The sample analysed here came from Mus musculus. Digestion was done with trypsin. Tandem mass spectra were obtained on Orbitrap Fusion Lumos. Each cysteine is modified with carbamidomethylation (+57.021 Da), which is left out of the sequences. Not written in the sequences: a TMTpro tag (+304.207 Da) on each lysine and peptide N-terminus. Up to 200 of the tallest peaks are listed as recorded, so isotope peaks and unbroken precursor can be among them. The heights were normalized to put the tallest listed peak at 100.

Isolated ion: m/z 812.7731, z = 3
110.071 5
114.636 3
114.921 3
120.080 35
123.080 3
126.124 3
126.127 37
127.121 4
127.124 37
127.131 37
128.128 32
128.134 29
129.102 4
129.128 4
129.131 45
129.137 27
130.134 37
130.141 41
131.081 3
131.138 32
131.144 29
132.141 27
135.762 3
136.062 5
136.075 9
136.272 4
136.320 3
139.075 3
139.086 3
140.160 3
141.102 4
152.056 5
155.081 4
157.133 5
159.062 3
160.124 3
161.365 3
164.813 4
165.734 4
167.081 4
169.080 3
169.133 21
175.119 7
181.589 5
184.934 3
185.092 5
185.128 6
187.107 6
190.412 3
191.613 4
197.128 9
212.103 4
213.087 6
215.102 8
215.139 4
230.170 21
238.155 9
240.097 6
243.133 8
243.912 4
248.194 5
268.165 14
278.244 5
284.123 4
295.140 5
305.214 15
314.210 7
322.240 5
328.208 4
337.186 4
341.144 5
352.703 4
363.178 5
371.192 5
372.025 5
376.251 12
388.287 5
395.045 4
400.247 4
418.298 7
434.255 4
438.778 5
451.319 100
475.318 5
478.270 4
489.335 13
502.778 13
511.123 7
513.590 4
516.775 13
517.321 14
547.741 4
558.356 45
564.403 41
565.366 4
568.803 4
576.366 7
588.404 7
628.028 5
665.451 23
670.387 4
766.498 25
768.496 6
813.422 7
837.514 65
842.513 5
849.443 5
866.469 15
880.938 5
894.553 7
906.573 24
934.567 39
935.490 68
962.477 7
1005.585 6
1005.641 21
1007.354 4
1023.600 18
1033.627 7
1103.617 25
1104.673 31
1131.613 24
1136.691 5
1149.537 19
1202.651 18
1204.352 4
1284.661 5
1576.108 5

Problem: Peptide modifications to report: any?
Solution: Yes. To report: phosphorylation on S3 and phosphorylation on S6.

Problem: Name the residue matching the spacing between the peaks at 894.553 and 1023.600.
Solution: The interval measures 129.047 and matches glutamate (E), residue mass 129.043.

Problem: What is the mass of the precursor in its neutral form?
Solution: Neutral mass: 2435.297 Da; formula: (m/z − 1.00728) × 3.

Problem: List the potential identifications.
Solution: ALS(ph)PLS(ph)PVAIEQTTLK, 99%

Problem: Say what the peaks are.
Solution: 126.124 (reporter ion); 126.127 (reporter ion); 127.121 (reporter ion); 127.124 (reporter ion); 127.131 (reporter ion); 128.128 (reporter ion); 128.134 (reporter ion); 129.128 (reporter ion); 129.131 (reporter ion); 129.137 (reporter ion); 130.134 (reporter ion); 130.141 (reporter ion); 131.138 (reporter ion); 131.144 (reporter ion); 132.141 (reporter ion); 268.165 (internal-PVA); 305.214 (intact tag); 371.192 (internal-IEQ); 376.251 (b1); 438.778 (y5-H2O++); 451.319 (y1); 489.335 (b2); 558.356 (b3-H3PO4); 564.403 (y2); 665.451 (y3); 766.498 (y4); 768.496 (b5-H3PO4); 866.469 (b5); 894.553 (y5); 935.490 (b6-H3PO4); 1005.585 (y6-H2O); 1023.600 (y6); 1131.613 (b8-H3PO4); 1136.691 (y7); 1202.651 (b9-H3PO4)

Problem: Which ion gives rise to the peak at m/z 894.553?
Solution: The identity of the m/z 894.553 peak is y5: the last 5 residues (QTTLK), charge 1+.

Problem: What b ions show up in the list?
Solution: b1, b2 and b5.

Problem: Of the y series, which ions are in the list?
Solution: y1, y2, y3, y4, y5, y6 and y7.

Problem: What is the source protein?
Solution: Zinc finger protein 521 (Znf521, Q6KAS7), residues 603 to 618.